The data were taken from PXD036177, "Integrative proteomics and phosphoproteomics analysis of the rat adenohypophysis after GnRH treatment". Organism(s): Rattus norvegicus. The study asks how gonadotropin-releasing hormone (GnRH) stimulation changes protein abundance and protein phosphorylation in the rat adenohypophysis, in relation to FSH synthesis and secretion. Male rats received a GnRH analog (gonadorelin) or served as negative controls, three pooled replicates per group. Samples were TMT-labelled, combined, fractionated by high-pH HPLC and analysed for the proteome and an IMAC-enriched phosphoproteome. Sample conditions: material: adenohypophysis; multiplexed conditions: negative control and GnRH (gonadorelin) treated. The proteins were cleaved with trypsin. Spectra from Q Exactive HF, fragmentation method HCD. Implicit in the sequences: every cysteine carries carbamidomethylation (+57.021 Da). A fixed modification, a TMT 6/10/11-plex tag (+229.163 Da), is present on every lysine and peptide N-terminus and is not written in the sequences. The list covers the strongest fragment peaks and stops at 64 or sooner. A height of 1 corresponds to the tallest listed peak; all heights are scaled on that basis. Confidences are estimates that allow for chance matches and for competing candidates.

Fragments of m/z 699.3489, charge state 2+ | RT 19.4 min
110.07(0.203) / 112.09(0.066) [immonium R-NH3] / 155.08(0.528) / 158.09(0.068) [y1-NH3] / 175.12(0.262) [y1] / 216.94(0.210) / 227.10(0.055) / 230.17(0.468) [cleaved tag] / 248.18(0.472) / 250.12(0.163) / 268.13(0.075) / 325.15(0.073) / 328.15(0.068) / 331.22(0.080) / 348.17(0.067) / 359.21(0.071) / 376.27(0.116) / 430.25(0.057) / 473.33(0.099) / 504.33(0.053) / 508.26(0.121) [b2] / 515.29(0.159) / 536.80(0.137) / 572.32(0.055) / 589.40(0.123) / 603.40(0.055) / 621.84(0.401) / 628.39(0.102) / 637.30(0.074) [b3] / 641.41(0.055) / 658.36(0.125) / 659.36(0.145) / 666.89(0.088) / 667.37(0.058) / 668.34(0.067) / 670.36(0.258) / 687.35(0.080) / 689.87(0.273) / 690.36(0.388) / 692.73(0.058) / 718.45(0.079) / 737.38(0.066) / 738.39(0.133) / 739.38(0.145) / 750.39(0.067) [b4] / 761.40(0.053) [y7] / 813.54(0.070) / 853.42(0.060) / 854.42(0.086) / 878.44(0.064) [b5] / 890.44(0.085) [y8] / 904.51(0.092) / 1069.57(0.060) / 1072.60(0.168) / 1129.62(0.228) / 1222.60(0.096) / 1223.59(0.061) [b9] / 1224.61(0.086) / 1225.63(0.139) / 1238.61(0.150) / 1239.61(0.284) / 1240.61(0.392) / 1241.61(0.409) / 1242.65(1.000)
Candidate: YDELQNSSGR 0.90
Calculated monoisotopic mass: 1396.6786 Da
Intensity explained: 14%
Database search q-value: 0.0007
Neutral mass: 1396.683 Da